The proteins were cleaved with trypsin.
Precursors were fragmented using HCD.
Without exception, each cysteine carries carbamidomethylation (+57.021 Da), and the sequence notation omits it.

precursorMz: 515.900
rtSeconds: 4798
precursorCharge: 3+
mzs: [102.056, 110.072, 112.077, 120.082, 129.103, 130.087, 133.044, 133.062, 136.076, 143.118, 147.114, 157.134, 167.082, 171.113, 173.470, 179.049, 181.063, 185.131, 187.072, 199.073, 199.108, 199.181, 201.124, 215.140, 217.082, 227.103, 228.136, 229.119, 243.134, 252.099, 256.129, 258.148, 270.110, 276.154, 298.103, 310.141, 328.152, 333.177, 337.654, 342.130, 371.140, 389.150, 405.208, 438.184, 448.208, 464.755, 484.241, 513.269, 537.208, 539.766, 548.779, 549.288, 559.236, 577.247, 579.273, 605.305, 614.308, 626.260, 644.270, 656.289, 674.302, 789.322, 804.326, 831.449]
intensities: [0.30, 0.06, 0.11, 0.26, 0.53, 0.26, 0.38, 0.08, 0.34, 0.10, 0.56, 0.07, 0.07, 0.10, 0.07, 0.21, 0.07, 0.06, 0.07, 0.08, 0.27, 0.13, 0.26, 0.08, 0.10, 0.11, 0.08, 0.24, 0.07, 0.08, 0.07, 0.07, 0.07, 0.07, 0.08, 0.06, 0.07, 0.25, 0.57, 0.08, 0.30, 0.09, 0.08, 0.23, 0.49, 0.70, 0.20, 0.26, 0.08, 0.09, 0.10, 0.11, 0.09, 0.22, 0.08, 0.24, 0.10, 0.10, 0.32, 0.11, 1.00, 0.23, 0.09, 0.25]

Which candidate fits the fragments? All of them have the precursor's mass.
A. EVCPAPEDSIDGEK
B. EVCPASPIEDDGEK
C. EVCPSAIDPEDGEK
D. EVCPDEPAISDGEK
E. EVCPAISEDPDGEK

Candidate C. b and y ions matched to peaks: 7 for A, 8 for B, 12 for C, 7 for D and 8 for E.

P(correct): 99%
Ion assignments: 674.30 y(6), 337.65 y(6)++, 147.11 y(1), 129.10 y(1)-H2O, 448.21 y(4), 133.04 immonium C(cam), 644.27 b(6), 102.06 a(1), 371.14 b(3)-H2O, 199.11 int PE-CO, 130.09 y(1)-NH3, 201.12 a(2), 333.18 y(3), 229.12 b(2), 789.32 y(7), 577.25 y(5), 484.24 int PSAID, 227.10 int PE, 656.29 y(6)-H2O, 626.26 b(6)-H2O, 389.15 b(3), 559.24 y(5)-H2O, 579.27 y(11)++, 342.13 int DPE, 157.13 int AI-CO, 256.13 int PSA, 258.15 y(2)-H2O, 187.07 int GE, 276.15 y(2), 185.13 int AI